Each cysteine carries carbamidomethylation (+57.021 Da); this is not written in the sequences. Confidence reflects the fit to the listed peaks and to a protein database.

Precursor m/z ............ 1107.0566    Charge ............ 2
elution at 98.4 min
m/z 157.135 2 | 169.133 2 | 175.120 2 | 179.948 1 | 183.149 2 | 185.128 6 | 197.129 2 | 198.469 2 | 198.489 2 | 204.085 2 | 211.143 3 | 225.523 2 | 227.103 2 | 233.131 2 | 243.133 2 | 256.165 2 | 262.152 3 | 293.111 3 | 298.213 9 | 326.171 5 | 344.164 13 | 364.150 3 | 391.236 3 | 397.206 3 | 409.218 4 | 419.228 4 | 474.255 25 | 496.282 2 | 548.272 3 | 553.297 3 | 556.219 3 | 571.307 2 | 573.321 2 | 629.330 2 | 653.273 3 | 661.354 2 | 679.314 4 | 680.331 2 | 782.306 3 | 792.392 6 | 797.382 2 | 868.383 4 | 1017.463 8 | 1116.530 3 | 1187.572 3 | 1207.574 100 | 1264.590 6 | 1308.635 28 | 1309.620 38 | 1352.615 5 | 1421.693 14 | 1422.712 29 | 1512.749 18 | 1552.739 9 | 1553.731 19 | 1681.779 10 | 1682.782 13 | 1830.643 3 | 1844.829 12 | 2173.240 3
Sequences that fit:
1. IALAYEMLTPLEACEVFSR [confident]
Modified residues: only the fixed ones
Molecular formula: C99H157N23O30S2
Precursor mass error: +3.5 ppm
Share of listed intensity explained: 51%
Backbone bonds with an ion: 12 of 18
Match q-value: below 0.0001
Protein's organism: Sordaria macrospora
Order taken from the database: I1-A2, P10-E12, A13-V16
Labelled peaks:
157.135  a2
175.120  y1
183.149  PL-CO internal
185.128  b2
211.143  PL internal
243.133  LE internal
256.165  ALA internal
262.152  y2
293.111  YE internal
298.213  b3
364.150  AYE internal
409.218  y3
419.228  ALAY internal
661.354  b6
792.392  b7
868.383  y7
1207.574  y10
1308.635  y11
1421.693  y12
1552.739  y13
1681.779  y14
1682.782  y14 iso1
1844.829  y15

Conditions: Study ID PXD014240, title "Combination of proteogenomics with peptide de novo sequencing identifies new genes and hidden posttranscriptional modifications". Source organism: Sordaria macrospora. Digestion protease: trypsin.